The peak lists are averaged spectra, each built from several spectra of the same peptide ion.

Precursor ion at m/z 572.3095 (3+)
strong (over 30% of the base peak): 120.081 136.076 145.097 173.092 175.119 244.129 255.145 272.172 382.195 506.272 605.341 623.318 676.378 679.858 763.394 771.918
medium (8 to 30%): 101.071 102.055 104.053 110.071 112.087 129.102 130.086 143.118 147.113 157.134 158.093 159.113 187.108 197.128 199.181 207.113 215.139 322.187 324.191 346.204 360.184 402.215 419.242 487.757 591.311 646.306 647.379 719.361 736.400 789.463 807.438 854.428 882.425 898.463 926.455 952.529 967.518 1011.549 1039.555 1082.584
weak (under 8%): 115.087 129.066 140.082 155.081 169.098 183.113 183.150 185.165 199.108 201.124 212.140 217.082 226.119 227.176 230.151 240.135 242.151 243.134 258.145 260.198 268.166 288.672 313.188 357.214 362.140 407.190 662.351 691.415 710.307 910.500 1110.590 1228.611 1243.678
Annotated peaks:
- Imm-R-NH3, 112.087
- Imm-F, 120.081
- Imm-Y, 136.076
- a2+, 145.097
- b2-H2O+, 155.081
- y1-NH3+, 158.093
- int. VS-CO, 159.113
- int. VS-H2O, 169.098
- b2+, 173.092
- y1+, 175.119
- int. VS, 187.108
- int. LI-CO, 199.181
- b3-H2O+, 226.119
- int. LI, 227.176
- int. AVS-H2O, 240.135
- b3+, 244.129
- y2-NH3+, 255.145
- int. AVS, 258.145
- y2+, 272.172
- b4+, 357.214
- y3-NH3+, 402.215
- int. IGVD[Cation:Na], 407.190
- y3+, 419.242
- y4+, 506.272
- y5+, 605.341
- y11++, 623.318
- y6+, 676.378
- y12++, 679.858
- y13++, 736.400
- b8+, 763.394
- y14++, 771.918
- y7+, 789.463
- y15++, 807.438
- a9+, 898.463
- b9+, 926.455
- y8+, 952.529
- a11+, 1082.584
- b11+, 1110.590
Assignment: TAALIGVDYLAVSFPR plus a sodium ion in place of a proton (+21.982 Da), site not determined
Match confidence: firm
Protein's organism: Escherichia coli

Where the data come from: The biological material was derived from Escherichia coli. Tandem mass spectra were obtained by HCD.